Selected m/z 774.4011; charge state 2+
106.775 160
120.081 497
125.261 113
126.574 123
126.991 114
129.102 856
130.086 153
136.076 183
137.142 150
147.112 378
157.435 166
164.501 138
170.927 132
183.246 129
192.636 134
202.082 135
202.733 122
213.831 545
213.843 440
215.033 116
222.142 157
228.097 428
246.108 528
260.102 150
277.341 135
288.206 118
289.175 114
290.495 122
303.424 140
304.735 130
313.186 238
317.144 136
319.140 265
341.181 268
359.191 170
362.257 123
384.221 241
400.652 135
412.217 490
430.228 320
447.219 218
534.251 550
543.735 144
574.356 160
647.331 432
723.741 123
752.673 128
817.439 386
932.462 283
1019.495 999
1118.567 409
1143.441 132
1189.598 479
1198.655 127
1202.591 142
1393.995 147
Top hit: SGTLAVSDGLLSGNEK - secure
Modified residues: none; Intensity explained: 52%; Backbone bonds with an ion: 10 of 15; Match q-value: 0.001; Source protein: Keratin, type I cytoskeletal 19 (Krt19, P19001); Measured neutral mass: 1546.788 Da; Specificity: one end was not made by the enzyme
Assignments: 129.102 y1-H2O+; 130.086 y1-NH3+; 147.112 y1+; 228.097 b3-H2O+; 246.108 b3+; 341.181 b4-H2O+; 359.191 b4+; 412.217 b5-H2O+; 430.228 b5+; 447.219 y4+; 534.251 y5+; 647.331 y6+; 817.439 y8+; 932.462 y9+; 1019.495 y10+; 1118.567 y11+; 1189.598 y12+

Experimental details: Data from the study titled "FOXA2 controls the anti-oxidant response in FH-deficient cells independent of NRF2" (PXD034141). The biological source of the sample is Mus musculus. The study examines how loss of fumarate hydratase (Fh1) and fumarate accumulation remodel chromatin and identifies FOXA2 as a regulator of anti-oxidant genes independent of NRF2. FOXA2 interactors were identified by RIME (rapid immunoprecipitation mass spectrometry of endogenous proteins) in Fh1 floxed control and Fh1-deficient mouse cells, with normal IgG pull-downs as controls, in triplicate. The sample: strain: Fh1fl/fl cell line; material: cells; genotype: wild type (Fh1 floxed); time: 48 hours culture; extract: RIME immunoprecipitation, on-bead tryptic digest. The proteins had been digested by trypsin. Spectra were recorded on Q Exactive HF using HCD fragmentation.